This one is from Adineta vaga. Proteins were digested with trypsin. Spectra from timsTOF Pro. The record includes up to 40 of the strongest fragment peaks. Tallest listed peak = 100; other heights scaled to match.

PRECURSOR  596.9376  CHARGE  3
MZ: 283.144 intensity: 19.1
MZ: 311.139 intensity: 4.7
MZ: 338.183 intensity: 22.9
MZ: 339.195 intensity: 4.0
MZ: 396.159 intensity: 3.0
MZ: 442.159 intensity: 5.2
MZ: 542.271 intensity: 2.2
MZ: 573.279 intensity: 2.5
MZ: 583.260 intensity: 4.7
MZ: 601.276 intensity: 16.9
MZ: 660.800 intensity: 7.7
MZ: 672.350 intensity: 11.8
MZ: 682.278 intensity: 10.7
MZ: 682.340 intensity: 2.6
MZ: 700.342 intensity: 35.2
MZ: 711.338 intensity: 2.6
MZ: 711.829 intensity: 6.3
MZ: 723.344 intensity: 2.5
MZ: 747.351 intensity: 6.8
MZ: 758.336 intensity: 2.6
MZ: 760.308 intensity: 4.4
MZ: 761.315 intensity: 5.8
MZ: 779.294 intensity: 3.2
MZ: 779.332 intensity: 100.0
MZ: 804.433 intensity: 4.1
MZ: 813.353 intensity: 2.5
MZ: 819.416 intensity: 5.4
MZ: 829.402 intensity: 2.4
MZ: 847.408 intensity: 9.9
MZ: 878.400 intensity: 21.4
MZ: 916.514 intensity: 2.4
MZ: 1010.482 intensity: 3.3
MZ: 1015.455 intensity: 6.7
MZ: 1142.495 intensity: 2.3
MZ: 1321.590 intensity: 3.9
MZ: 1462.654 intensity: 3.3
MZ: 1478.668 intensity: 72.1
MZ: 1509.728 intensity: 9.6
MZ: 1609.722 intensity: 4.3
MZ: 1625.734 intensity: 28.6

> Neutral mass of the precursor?
Evaluating 3 × (m/z − 1.00728) gives 1787.791 Da.

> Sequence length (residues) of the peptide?
A total of 16 residues.

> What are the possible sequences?
YFGTGFTHVPGGDDYR [99%]

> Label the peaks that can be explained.
ion	m/z
a2	283.144
b2	311.139
y2	338.183
int PGGDD	442.159
y12++	660.800
y6	682.278
y7-H2O	761.315
y7	779.332
y8	878.400
b9	1010.482
y9	1015.455
y14	1478.668
y15	1625.734